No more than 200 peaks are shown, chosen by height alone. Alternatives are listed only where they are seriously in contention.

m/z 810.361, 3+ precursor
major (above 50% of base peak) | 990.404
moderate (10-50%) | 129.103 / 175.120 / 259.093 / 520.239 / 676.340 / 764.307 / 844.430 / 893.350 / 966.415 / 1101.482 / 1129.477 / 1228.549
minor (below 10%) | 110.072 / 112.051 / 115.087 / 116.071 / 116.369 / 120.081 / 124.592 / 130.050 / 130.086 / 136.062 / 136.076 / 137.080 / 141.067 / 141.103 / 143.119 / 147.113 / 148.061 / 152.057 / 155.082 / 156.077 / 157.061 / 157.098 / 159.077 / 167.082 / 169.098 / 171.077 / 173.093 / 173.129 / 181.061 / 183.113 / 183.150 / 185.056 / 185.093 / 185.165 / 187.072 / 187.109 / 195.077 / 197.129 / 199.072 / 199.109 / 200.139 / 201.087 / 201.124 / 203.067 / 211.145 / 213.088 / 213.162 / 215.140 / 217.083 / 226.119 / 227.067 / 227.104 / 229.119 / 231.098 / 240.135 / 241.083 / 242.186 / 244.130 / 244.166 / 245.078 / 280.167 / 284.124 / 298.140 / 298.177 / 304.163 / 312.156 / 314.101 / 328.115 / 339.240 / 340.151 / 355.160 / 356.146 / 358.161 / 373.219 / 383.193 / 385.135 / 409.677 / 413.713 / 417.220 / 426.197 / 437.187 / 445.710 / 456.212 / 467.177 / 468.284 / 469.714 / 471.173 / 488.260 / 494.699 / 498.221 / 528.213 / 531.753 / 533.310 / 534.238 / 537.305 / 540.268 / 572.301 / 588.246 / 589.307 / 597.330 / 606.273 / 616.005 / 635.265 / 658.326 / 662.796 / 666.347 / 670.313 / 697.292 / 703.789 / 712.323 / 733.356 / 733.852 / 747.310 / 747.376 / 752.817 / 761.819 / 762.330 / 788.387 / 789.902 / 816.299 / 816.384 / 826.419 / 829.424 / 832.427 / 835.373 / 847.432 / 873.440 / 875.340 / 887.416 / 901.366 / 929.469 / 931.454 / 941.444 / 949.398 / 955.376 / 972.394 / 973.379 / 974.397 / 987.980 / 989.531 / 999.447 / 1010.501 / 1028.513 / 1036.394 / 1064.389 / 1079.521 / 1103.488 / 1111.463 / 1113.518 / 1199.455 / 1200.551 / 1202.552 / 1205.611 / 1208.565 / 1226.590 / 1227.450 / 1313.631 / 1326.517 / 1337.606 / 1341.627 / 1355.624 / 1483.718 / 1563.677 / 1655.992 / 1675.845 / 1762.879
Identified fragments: 175.120 y1; 417.220 y3; 488.260 y4; 589.307 y5; 676.340 y6; 747.376 y7; 844.430 y8; 931.454 y9; 1028.513 y10; 259.093 b2; 358.161 b3; 658.326 y6-H2O; 826.419 y8-H2O; 413.713 y8-H2O²⁺; 1010.501 y10-H2O; 1226.590 y12-H3PO4; 1355.624 y13-H3PO4; 1483.718 y14-H3PO4; 1563.677 y14-H2O; 847.432 y16-H3PO4²⁺; 887.416 y16-H2O²⁺; 241.083 b2-H2O; 340.151 b3-H2O; 540.268 b5-H3PO4; 231.098 a2; 339.240 internal PLK; 468.284 internal PLKE; 597.330 internal PLKEE
Hits: {"EEVLS(+79.97)PLKEES(+79.97)PSPASTANQR": "confident, 98%"}
Explained intensity: 24%
Neutral mass: 2428.061 Da
Residues whose order the peaks leave open: L4-S11, N19-Q20

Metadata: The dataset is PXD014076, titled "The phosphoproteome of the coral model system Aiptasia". The analysed material came from Exaiptasia diaphana. Urea lysis, FASP trypsin/Lys-C digestion, high pH reversed-phase fractionation, TiO2 phosphopeptide enrichment, nanoLC on C18 with Q Exactive HF (DDA) or Orbitrap Fusion Lumos (DIA). The sample: material: whole anemones; extract: TiO2 phosphopeptide enrichment after high pH fractionation. Proteolysis was carried out with trypsin. Where isotope peaks gave a fragment's charge, it was converted to its singly charged m/z.